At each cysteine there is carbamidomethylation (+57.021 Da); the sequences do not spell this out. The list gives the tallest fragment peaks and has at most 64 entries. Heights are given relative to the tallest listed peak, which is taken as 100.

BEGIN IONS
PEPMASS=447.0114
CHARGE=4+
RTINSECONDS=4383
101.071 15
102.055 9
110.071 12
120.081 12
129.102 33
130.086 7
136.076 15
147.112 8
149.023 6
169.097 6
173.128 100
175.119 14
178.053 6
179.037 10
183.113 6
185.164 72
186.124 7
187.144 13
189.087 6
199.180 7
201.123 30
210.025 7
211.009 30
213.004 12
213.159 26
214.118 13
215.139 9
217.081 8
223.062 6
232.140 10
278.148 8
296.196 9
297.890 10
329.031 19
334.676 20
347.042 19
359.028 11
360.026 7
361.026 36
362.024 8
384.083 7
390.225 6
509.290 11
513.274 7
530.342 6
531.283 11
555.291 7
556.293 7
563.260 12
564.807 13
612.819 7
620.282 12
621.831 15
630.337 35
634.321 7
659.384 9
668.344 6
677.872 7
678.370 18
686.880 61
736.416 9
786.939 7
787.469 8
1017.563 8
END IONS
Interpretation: VLTVINQTQ[Deamidated]KENLRK
Match probability: 90%
Modifications: deamidation on Q9
Chemical formula: C77H137N23O25
Share of listed intensity explained: 41%
Protein match: Large ribosomal subunit protein uL29 (RPL35, P42766)
Taxon: Homo sapiens
Peak labels: a2 (185.164), y11^2 (686.880), y10^2 (630.337), y1-H2O (129.102), b2 (213.159), y11-NH3^2 (678.370), imm(Q) (101.071), y10-NH3^2 (621.831), y9-NH3^2 (564.807), y8^2 (509.290), y12^2 (736.416), y5 (659.384), imm(E) (102.055), b3-H2O (296.196), y1 (147.112), y6 (787.469), y8 (1017.563), y13^2 (786.939), y11-H2O^2 (677.872), ENLR internal (513.274), y1-NH3 (130.086), y4 (530.342)

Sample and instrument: The biological source of the sample is Homo sapiens. Recorded for this sample: strain: primary erythroid progenitor (CFU-E) cells; material: whole cell lysate; clinical group: healthy donor; treatment: unstimulated, growth factor deprived; method: label-free LC-MS/MS, Q Exactive. Protein digestion was performed with trypsin. Dissociation method: HCD.